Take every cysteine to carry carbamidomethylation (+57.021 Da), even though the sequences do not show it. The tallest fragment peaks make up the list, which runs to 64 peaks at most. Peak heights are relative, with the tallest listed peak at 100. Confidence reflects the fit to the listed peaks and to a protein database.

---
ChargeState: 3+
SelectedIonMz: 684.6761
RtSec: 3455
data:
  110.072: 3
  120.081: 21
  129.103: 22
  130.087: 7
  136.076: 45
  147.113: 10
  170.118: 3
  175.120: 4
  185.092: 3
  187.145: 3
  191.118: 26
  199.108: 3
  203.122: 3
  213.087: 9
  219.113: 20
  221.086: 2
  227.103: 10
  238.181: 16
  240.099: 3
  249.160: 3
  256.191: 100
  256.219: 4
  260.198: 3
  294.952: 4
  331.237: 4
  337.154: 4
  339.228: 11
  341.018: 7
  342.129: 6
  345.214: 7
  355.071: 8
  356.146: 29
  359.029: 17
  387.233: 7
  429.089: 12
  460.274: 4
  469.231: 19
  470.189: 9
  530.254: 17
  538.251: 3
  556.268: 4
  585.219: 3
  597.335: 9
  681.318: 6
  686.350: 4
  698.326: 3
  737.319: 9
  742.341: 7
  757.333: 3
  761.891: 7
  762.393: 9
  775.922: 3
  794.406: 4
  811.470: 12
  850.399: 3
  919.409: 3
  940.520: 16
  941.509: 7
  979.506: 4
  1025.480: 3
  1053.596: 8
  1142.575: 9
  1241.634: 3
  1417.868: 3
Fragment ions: [(147.113, "y1"), (260.198, "y2"), (331.237, "y3"), (460.274, "y4"), (597.335, "y5"), (811.470, "y7"), (940.520, "y8"), (1053.596, "y9"), (761.891, "y13++"), (742.341, "b6"), (129.103, "y1-H2O"), (130.087, "y1-NH3"), (110.072, "imm(H)"), (762.393, "y13++ M+1")]
Matches:
1. [+42.0106]-KIMDPDEQLETLHEALK (confidence 85%)
Modifications: acetylation on the N-terminus
Formula: C89H146N22O31S
Intensity explained: 19%
From protein: N-chimaerin (CHN1, P15882)
Protein positions: 368-384
Species: Homo sapiens
Observed mass: 2051.006 Da
Residues whose order the peaks leave open: K1-D4, P5-D6, E7-Q8, T11-L12

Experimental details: Sample: Homo sapiens. Method used for fragmentation: HCD.